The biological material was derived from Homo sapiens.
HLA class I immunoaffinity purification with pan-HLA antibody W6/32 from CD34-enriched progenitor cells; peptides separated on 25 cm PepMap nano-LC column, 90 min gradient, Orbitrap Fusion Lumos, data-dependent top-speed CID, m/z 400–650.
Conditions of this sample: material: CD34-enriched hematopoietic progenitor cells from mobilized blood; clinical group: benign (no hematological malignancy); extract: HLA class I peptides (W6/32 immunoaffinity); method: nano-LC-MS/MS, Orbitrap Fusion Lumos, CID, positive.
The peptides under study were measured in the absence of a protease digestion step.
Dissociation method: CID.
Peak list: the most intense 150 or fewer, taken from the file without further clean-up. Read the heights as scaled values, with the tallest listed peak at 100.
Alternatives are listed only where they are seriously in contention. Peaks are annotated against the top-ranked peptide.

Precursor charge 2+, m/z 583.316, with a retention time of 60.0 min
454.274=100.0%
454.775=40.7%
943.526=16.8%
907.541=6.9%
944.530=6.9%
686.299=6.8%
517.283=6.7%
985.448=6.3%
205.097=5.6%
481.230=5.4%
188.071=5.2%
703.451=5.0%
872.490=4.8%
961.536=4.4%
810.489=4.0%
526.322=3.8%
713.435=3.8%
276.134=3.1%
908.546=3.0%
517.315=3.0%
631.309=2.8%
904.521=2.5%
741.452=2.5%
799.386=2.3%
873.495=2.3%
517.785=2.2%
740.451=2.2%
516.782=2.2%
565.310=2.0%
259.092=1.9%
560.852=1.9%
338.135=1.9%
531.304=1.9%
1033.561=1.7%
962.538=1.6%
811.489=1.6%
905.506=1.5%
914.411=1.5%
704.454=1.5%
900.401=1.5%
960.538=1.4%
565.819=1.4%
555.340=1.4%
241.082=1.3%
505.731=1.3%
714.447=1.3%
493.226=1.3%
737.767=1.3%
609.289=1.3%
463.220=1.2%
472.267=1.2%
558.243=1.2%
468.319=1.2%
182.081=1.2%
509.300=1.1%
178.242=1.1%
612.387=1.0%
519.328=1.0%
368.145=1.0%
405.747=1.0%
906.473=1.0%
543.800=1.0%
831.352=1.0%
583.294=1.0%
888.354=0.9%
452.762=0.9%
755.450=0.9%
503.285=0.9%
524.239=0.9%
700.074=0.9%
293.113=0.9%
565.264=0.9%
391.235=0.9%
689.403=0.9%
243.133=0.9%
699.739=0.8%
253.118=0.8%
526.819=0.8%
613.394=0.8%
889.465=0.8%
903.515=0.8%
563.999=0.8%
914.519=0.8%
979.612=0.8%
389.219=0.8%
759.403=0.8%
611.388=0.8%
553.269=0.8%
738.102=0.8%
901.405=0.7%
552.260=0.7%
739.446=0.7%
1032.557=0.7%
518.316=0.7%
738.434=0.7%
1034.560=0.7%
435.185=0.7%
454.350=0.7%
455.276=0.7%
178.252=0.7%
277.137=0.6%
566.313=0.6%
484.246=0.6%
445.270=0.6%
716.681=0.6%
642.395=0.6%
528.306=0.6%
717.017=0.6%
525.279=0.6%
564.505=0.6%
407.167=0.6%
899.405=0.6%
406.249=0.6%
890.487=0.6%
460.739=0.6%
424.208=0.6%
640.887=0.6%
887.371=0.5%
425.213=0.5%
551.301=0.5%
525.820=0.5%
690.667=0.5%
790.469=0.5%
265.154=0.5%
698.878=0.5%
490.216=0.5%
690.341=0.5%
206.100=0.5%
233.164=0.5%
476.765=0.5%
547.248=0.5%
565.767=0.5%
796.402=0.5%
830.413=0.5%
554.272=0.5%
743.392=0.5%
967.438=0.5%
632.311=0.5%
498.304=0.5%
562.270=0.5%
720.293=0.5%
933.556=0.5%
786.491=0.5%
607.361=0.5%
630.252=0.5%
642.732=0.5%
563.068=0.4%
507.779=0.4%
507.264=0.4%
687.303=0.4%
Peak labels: 205.097 is y1, 276.134 is y2, 389.219 is y3, 517.315 is y4, 713.435 is y6, 810.489 is y7, 405.747 is y7^2, 907.541 is y8, 454.274 is y8^2, 259.092 is b2, 961.536 is b9, 241.082 is b2-H2O, 338.135 is b3-H2O, 435.185 is b4-H2O, 631.309 is b6-H2O, 759.403 is b7-H2O, 872.490 is b8-H2O, 943.526 is b9-H2O, 472.267 is b9-H2O^2, 391.235 is PPPV internal, 519.328 is PPPVK internal, 206.100 is y1 M+1, 277.137 is y2 M+1, 406.249 is y7^2 M+1, 454.775 is y8^2 M+1, 455.276 is y8^2 M+2, 518.316 is y4 M+1, 632.311 is b6-H2O M+1, 811.489 is y7 M+1, 873.495 is b8-H2O M+1, 908.546 is y8 M+1, 944.530 is b9-H2O M+1, 962.538 is b9 M+1
Candidate: EEPPPVKIAW
ID confidence: very high
Competing matches: none
PTMs: none
Molecular formula: C56H84N12O15
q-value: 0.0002
Source protein: Histone-lysine N-methyltransferase NSD3 (NSD3, Q9BZ95)
Residues: 461-470
Order not shown by the fragments: P5-V6
Likely co-fragmented peptide: RLVEIQYEL, charge 2, m/z 581.83; its peaks: 424.208 is y3, 498.304 is b4, 611.388 is b5, 739.446 is b6